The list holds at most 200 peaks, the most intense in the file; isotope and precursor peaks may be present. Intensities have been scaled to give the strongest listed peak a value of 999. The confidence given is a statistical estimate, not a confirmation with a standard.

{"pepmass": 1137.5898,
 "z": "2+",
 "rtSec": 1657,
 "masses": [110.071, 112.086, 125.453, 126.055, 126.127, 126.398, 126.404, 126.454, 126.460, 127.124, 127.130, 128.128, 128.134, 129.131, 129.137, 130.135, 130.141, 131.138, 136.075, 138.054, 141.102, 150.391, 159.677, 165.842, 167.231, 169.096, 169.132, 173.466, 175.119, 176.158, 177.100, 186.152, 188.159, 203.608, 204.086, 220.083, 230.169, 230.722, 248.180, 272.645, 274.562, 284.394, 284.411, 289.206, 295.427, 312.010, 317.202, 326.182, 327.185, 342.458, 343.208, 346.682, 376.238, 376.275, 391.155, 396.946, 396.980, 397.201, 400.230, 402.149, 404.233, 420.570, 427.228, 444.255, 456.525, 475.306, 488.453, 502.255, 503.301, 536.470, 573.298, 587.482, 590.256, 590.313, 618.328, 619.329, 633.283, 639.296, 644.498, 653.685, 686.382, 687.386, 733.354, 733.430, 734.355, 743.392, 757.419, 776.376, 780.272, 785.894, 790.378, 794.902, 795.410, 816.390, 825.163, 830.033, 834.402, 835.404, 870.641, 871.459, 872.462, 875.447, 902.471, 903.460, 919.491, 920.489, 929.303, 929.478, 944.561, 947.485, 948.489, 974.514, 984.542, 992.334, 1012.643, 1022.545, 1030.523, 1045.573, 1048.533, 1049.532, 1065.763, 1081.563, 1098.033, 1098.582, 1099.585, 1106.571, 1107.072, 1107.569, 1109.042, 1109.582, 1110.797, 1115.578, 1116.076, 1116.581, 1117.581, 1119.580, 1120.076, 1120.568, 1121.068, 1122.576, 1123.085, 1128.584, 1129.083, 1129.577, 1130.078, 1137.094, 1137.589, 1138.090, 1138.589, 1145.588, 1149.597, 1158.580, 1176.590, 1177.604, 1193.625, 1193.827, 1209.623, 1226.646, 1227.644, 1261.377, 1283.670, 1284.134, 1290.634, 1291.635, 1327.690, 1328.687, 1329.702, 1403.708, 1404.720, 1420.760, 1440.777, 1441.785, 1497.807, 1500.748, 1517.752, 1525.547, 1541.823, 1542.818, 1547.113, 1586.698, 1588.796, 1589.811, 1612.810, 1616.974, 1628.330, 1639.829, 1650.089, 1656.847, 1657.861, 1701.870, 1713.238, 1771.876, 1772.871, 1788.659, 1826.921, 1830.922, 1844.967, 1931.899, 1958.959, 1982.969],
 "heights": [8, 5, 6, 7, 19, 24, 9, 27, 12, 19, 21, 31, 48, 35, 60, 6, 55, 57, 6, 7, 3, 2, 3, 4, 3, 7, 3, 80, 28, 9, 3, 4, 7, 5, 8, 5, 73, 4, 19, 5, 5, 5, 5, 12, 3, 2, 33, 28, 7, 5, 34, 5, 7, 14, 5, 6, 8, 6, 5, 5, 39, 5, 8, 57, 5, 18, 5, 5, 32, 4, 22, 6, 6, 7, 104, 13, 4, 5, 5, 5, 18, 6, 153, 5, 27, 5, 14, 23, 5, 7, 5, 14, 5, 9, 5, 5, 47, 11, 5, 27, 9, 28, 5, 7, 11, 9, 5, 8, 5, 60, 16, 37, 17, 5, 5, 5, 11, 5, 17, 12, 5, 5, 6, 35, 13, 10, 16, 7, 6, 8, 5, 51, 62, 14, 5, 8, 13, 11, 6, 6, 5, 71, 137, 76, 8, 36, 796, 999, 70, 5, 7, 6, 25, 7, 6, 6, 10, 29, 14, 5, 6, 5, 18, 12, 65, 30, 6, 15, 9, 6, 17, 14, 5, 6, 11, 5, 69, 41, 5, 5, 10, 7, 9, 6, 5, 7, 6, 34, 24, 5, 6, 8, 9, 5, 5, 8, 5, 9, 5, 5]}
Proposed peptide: (+229.16)-SSVDDTITQNLNALETPAR
Assignment confidence: 99%
Modifications: a TMT 6/10/11-plex tag on the N-terminus | Theoretical neutral mass: 2273.1702 Da | Mass error: -2.3 ppm | Backbone bonds with an ion: 17 of 18 | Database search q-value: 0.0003 | From protein: Caffeine-induced death protein Cid2 (CTHT_0031540, G0S4M5) | Position in protein: 30-48 | Observed mass: 2273.165 Da | Order taken from the database: P17-A18
Peak annotations: {"112.086": "immonium R-NH3", "126.127": "reporter ion", "127.124": "reporter ion", "127.130": "reporter ion", "128.128": "reporter ion", "128.134": "reporter ion", "129.131": "reporter ion", "129.137": "reporter ion", "130.135": "reporter ion", "130.141": "reporter ion", "131.138": "reporter ion", "141.102": "internal PA-CO", "169.096": "internal PA", "175.119": "y1", "230.169": "whole tag", "289.206": "a1", "317.202": "b1", "326.182": "y3-NH3", "327.185": "y3-NH3 M+1", "343.208": "y3", "376.238": "a2", "404.233": "b2", "427.228": "y4-NH3", "444.255": "y4", "475.306": "a3", "503.301": "b3", "573.298": "y5", "618.328": "b4", "619.329": "b4 M+1", "686.382": "y6", "687.386": "y6 M+1", "733.354": "b5", "734.355": "b5 M+1", "757.419": "y7", "816.390": "b6-H2O", "834.402": "b6", "835.404": "b6 M+1", "871.459": "y8", "872.462": "y8 M+1", "919.491": "a7", "920.489": "a7 M+1", "929.478": "b7-H2O", "947.485": "b7", "948.489": "b7 M+1", "984.542": "y9", "1030.523": "b8-H2O", "1048.533": "b8", "1049.532": "b8 M+1", "1081.563": "y10-NH3", "1098.582": "y10", "1099.585": "y10 M+1", "1128.584": "precursor-H2O²⁺", "1129.083": "precursor-NH3²⁺", "1129.577": "precursor-NH3²⁺ M+1", "1130.078": "precursor-NH3²⁺ M+2", "1137.589": "precursor²⁺", "1138.090": "precursor²⁺ M+1", "1138.589": "precursor²⁺ M+2", "1158.580": "b9-H2O", "1176.590": "b9", "1209.623": "y11-NH3", "1226.646": "y11", "1227.644": "y11 M+1", "1290.634": "b10", "1291.635": "b10 M+1", "1327.690": "y12", "1328.687": "y12 M+1", "1329.702": "y12 M+2", "1403.708": "b11", "1404.720": "b11 M+1", "1440.777": "y13", "1441.785": "y13 M+1", "1517.752": "b12", "1541.823": "y14", "1542.818": "y14 M+1", "1588.796": "b13", "1589.811": "b13 M+1", "1639.829": "y15-NH3", "1656.847": "y15", "1657.861": "y15 M+1", "1701.870": "b14", "1771.876": "y16", "1772.871": "y16 M+1", "1830.922": "b15"}

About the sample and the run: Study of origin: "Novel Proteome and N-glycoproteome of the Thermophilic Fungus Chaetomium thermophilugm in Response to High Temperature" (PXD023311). Taxonomy: Thermochaetoides thermophila. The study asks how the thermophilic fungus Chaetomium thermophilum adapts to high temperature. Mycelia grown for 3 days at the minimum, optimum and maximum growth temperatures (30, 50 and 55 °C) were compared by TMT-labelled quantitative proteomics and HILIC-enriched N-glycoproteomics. Experimental condition: strain: CGMCC 3.17990; material: mycelium; medium: CCM medium; time: 3 days growth; temperature: 30, 50 and 55 °C mixed in one TMT set; fraction: 13. Cleaved with trypsin. Measured on Q Exactive Plus (HCD).